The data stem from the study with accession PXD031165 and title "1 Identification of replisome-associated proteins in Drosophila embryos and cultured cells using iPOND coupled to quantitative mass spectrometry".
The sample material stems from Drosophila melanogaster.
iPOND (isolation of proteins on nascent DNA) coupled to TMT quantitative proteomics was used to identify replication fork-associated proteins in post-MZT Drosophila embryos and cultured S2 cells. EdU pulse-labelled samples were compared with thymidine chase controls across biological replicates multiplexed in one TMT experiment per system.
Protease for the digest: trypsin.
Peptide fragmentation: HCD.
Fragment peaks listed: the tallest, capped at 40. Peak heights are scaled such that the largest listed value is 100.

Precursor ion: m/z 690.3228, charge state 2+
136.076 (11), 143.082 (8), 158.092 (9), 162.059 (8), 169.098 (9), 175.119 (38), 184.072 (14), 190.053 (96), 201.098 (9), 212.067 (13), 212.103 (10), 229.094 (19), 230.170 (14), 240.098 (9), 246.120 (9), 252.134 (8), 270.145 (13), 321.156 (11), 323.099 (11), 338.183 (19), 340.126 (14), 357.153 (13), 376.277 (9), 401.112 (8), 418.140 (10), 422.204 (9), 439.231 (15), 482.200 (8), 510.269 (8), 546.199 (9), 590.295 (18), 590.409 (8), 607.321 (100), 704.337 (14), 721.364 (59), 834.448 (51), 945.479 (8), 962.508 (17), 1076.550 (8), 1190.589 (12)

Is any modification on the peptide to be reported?
Yes. Modification entry: acetylation on the N-terminus and oxidation on M1.

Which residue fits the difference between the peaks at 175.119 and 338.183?
They sit 163.064 apart, and that matches tyrosine (Y) (residue mass 163.063).

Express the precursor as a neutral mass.
Subtract 1.00728 from the m/z and multiply the result by 2: 1378.631 Da.

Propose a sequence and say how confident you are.
(ac)-M(ox)NNQLNPATYR, 99%

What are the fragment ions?
175.12 = y1; 338.18 = y2; 439.23 = y3; 510.27 = y4; 607.32 = y5; 721.36 = y6; 834.45 = y7; 962.51 = y8; 1076.55 = y9; 1190.59 = y10; 190.05 = b1; 418.14 = b3; 546.20 = b4; 158.09 = y1-NH3; 321.16 = y2-NH3; 422.20 = y3-NH3; 590.30 = y5-NH3; 704.34 = y6-NH3; 945.48 = y8-NH3; 240.10 = b2-CH4SO; 401.11 = b3-NH3; 482.20 = b4-CH4SO; 162.06 = a1; 169.10 = internal PA; 201.10 = internal NN-CO; 212.10 = internal NP; 229.09 = internal NN; 252.13 = internal PAT-H2O; 270.15 = internal PAT; 357.15 = internal NNQ; 136.08 = immonium Y

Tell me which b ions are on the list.
b1, b3 and b4.

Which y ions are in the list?
y1, y2, y3, y4, y5, y6, y7, y8, y9 and y10.